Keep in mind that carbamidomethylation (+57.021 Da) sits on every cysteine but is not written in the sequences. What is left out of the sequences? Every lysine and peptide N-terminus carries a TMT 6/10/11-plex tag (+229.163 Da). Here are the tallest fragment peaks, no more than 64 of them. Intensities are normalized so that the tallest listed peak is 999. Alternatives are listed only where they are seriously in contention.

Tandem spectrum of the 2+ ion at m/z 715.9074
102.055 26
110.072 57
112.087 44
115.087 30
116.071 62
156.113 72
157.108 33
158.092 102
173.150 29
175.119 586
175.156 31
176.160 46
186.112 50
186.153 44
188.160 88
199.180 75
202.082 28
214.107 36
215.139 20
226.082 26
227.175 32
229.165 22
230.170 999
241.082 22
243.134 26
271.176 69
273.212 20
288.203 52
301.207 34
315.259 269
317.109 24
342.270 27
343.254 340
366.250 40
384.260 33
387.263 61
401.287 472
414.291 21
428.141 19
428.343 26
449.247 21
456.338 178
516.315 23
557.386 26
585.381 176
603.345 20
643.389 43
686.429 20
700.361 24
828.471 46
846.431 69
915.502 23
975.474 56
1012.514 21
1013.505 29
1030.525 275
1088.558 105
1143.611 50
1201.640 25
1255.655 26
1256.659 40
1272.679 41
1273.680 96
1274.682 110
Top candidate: ILEENSDLIR
Match probability: 99%
Modified residues: only the fixed ones
Chemical formula: C59[13C]4H108N15[15N]O21
Error: +1.6 ppm
From protein: Elongation factor-like GTPase 1 (Efl1, Q8C0D5)
Residues: 765-774
Protein's organism: Mus musculus
Measured neutral mass: 1429.800 Da
Stretches of unproven order: E4-N5
Ion assignments: immonium E at 102.055 | immonium R-NH3 at 112.087 | y1-H2O at 157.108 | y1-NH3 at 158.092 | y1 at 175.119 | int(LI-CO) at 199.180 | int(NS) at 202.082 | int(LE-CO) at 215.139 | int(LI) at 227.175 | cleaved tag at 230.170 | int(LE) at 243.134 | y2-NH3 at 271.176 | y2 at 288.203 | a1 at 315.259 | int(NSD) at 317.109 | b1 at 343.254 | y3-NH3 at 384.260 | y3 at 401.287 | a2 at 428.343 | b2 at 456.338 | y4 at 516.315 | a3 at 557.386 | b3 at 585.381 | y5 at 603.345 | y6-NH3 at 700.361 | b5 at 828.471 | y7 at 846.431 | b6 at 915.502 | y8 at 975.474 | b7-H2O at 1012.514 | b7-NH3 at 1013.505 | b7 at 1030.525 | y9 at 1088.558 | b8 at 1143.611

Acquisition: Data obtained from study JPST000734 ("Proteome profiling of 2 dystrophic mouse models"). Source organism: Mus musculus. Enzyme: trypsin. Measured on Q Exactive (HCD).